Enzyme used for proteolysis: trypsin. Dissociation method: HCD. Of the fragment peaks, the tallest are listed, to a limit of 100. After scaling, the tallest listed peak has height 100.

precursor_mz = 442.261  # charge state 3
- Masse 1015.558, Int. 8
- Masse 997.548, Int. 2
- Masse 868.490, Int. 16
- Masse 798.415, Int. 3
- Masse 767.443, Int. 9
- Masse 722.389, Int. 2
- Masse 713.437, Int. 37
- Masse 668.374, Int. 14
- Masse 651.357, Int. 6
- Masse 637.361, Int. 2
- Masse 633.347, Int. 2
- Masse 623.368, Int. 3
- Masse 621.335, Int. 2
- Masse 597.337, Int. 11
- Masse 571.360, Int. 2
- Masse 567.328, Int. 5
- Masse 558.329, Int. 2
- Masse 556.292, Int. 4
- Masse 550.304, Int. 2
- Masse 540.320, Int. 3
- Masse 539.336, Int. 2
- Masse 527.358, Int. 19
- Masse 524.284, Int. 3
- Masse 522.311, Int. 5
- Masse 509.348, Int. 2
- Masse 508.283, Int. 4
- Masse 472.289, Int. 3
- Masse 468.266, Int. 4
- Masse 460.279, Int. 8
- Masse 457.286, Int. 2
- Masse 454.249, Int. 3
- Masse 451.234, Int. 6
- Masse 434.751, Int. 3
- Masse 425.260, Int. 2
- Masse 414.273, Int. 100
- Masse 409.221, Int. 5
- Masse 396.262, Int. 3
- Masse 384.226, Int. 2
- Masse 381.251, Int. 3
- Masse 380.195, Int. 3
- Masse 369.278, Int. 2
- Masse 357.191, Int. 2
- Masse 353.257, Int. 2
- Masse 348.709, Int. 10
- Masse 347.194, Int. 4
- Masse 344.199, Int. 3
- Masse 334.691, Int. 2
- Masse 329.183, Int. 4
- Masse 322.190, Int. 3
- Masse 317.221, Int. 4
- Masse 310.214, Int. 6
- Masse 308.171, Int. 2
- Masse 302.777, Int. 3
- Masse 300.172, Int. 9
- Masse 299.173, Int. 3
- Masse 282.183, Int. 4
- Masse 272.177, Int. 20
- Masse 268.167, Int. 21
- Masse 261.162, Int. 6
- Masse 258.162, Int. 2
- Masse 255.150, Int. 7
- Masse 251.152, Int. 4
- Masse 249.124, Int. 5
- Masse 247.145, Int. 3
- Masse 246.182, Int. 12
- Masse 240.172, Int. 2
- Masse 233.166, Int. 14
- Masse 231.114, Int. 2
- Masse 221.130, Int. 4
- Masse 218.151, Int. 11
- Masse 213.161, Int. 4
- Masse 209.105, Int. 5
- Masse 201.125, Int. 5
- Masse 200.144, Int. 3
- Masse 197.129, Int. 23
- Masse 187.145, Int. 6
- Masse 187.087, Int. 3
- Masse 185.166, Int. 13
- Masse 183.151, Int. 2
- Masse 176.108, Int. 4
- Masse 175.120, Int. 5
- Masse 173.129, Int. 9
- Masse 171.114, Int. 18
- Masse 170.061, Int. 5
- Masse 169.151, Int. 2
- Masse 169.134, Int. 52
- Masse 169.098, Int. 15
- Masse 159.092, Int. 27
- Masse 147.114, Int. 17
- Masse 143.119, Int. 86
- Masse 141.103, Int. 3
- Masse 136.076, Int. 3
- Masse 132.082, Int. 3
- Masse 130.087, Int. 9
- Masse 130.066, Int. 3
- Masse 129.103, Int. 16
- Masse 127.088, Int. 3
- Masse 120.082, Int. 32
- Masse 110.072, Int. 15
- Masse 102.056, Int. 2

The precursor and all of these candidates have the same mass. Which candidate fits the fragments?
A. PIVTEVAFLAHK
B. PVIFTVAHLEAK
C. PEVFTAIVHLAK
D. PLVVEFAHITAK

B, sequence PVIFTVAHLEAK.

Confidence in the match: 99%
Annotation:
169.13: a2
120.08: imm F
197.13: b2
147.11: y1
129.10: y1-18
868.49: y8
110.07: imm H
668.37: y6
218.15: y2
597.34: y5
130.09: y1-17
767.44: y7
1015.56: y9
460.28: y4
310.21: b3
451.23: AHLE internal
201.13: y2-17
409.22: TVAH internal
347.19: y3
329.18: y3-18
508.28: y9^2+
540.32: b5-18
299.17: y5^2+
322.19: AHL internal
380.20: HLE internal
434.75: y8^2+
334.69: y6^2+
558.33: b5
457.29: b4
997.55: y9-18
308.17: VAH internal
102.06: imm E
384.23: y7^2+